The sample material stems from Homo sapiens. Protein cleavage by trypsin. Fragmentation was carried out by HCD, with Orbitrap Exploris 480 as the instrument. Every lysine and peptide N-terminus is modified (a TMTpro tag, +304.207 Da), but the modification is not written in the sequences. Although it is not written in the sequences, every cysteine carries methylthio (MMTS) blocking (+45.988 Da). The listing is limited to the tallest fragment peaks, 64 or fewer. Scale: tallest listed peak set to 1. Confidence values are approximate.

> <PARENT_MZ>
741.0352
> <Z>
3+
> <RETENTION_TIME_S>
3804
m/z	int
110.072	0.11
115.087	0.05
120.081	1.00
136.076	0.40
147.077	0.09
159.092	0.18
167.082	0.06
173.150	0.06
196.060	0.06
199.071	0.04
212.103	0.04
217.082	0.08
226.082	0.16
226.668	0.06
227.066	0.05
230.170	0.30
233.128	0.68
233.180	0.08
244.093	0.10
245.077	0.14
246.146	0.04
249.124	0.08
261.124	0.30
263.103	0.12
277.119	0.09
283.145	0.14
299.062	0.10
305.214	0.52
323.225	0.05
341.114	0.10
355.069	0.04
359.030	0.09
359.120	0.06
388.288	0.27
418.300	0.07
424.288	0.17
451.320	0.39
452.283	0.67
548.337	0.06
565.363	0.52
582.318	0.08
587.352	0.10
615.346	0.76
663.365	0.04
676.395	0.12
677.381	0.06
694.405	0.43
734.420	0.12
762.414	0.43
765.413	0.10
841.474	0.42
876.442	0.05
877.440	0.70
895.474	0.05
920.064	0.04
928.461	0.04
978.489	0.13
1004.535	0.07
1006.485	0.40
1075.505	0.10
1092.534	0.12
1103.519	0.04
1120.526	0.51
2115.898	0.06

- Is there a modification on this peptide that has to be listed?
  Modifications to report: none.

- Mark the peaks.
  y1+ = 451.320; y2+ = 565.363; y3+ = 694.405; y4+ = 841.474; y5+ = 1004.535; b1+ = 452.283; b2+ = 615.346; b3+ = 762.414; b4+ = 877.440; b5+ = 1006.485; b6+ = 1120.526; y2-NH3+ = 548.337; y3-H2O+ = 676.395; y3-NH3+ = 677.381; a1+ = 424.288; a2+ = 587.352; a3+ = 734.420; a5+ = 978.489; a6+ = 1092.534; internal NP = 212.103; internal DE-CO = 217.082; internal EN-H2O = 226.082; internal DE-H2O = 227.066; internal PY-CO = 233.128; internal EN = 244.093; internal DE = 245.077; internal FE-CO = 249.124; internal PY = 261.124; internal FD = 263.103; internal FE = 277.119; internal DEN = 359.120; imm(F) = 120.081; imm(Y) = 136.076; whole tag = 305.214

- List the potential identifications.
  FYFDENPYFENK - confident

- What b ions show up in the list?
  b1, b2, b3, b4, b5 and b6.

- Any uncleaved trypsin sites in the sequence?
  No.

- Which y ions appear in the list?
  y1, y2, y3, y4 and y5.